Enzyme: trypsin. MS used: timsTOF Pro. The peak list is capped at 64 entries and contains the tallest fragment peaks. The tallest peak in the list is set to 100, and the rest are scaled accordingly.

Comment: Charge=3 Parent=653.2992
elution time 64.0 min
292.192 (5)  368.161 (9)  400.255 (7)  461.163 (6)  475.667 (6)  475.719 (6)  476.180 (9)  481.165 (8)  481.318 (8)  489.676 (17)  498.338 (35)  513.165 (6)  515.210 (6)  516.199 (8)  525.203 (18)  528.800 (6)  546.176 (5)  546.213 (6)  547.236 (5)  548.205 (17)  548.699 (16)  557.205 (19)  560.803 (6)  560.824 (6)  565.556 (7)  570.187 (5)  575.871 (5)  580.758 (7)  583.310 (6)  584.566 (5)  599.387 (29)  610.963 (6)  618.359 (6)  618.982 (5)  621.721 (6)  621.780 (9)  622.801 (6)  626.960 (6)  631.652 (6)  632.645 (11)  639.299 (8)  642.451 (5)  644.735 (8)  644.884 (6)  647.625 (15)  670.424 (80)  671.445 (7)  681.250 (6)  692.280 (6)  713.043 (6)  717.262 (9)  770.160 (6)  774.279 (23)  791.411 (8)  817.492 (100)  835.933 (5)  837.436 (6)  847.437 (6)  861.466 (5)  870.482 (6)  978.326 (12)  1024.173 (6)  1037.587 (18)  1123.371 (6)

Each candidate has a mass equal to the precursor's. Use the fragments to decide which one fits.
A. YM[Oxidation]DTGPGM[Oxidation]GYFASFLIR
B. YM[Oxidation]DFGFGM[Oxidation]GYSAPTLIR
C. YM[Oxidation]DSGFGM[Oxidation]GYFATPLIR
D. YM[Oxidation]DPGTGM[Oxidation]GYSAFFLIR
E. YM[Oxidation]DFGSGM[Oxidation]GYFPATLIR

C, namely YM[Oxidation]DSGFGM[Oxidation]GYFATPLIR. Matched b and y ions by option: 1 for A, 2 for B, 10 for C, 1 for D and 6 for E.

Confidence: 0.99
Peak assignments: {"498.34": "y4", "599.39": "y5", "670.42": "y6", "817.49": "y7", "1037.59": "y9", "513.17": "b4", "570.19": "b5", "717.26": "b6", "774.28": "b7", "978.33": "b9", "481.32": "y4-NH3", "1123.37": "b10-H2O", "647.63": "prec-NH3+++", "368.16": "GYF internal"}